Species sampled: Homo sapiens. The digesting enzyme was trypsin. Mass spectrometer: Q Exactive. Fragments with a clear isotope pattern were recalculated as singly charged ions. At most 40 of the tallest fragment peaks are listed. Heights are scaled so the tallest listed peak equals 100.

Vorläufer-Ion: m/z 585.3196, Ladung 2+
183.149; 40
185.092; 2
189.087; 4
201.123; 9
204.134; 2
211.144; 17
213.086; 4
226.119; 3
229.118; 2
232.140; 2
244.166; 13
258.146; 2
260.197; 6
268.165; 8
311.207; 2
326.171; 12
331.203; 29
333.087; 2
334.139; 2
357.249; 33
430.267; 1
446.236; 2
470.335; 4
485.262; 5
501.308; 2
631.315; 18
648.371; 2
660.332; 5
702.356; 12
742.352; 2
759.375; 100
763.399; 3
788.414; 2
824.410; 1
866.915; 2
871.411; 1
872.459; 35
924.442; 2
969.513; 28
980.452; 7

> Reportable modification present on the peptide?
No, none to report.

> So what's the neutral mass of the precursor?
1168.625 Da, obtained as 2 × (m/z − 1.00728).

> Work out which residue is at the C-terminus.
The residue is arginine (R).

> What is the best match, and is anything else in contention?
VTPLGAGQDVGR
Assignment confidence: near certain
Close rivals: none found

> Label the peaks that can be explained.
183.149 is int(PL-CO) | 201.123 is b2 | 211.144 is int(PL) | 232.140 is y2 | 268.165 is int(PLG) | 446.236 is y4 | 485.262 is y10^2+ | 631.315 is y6 | 702.356 is y7 | 742.352 is y8-NH3 | 759.375 is y8 | 872.459 is y9 | 969.513 is y10

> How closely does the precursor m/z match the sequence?
The calculated m/z comes out at 585.3173, for an error of +3.9 ppm.

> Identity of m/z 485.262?
You are looking at y10^2+ at m/z 485.262, which corresponds to the last 10 residues (PLGAGQDVGR), charge 2+.

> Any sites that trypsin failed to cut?
Missed cleavages: none.

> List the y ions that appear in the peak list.
y2, y4, y6, y7, y8, y9 and y10.